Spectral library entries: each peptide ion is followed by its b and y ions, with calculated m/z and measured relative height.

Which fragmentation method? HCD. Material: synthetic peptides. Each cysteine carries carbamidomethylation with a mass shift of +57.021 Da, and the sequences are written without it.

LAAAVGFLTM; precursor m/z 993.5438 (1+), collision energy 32
1) (150.058;30) <y1>
2) (185.128;280) <b2>
3) (251.106;410) <y2>
4) (256.166;959) <b3>
5) (327.203;999) <b4>
6) (364.190;70) <y3>
7) (426.271;230) <b5>
8) (483.293;330) <b6>
9) (511.258;30) <y4>
10) (630.361;350) <b7>
11) (667.348;60) <y6>
12) (743.445;60) <b8>
13) (844.493;30) <b9>

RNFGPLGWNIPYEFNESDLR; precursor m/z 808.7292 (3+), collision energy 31
1) (175.119;90) <y1>
2) (271.151;30) <b2>
3) (288.203;450) <y2>
4) (371.703;30) <b7++>
5) (403.230;10) <y3>
6) (418.220;50) <b3>
7) (464.743;90) <b8++>
8) (475.241;80) <b4>
9) (490.262;80) <y4>
10) (521.765;110) <b9++>
11) (578.307;200) <b10++>
12) (619.305;70) <y5>
13) (635.291;290) <y10++>
14) (685.378;300) <b6>
15) (733.348;130) <y6>
16) (742.399;410) <b7>
17) (880.416;240) <y7>
18) (928.479;140) <b8>
19) (1009.458;230) <y8>
20) (1042.522;559) <b9>
21) (1155.606;270) <b10>
22) (1172.522;150) <y9>
23) (1269.575;999) <y10>
24) (1382.659;20) <y11>

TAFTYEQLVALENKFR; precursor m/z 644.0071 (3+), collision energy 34
1) (173.092;490) <b2>
2) (175.119;260) <y1>
3) (320.160;90) <b3>
4) (322.187;90) <y2>
5) (403.730;40) <y6++>
6) (439.248;90) <y7++>
7) (450.282;60) <y3>
8) (488.782;60) <y8++>
9) (545.324;60) <y9++>
10) (564.325;190) <y4>
11) (584.271;20) <b5>
12) (609.354;90) <y10++>
13) (673.875;150) <y11++>
14) (693.368;280) <y5>
15) (755.407;210) <y12++>
16) (805.930;150) <y13++>
17) (806.452;470) <y6>
18) (877.489;999) <y7>
19) (879.465;140) <y14++>
20) (976.557;699) <y8>
21) (1089.641;330) <y9>
22) (1217.700;190) <y10>
23) (1346.743;90) <y11>
24) (1509.806;30) <y12>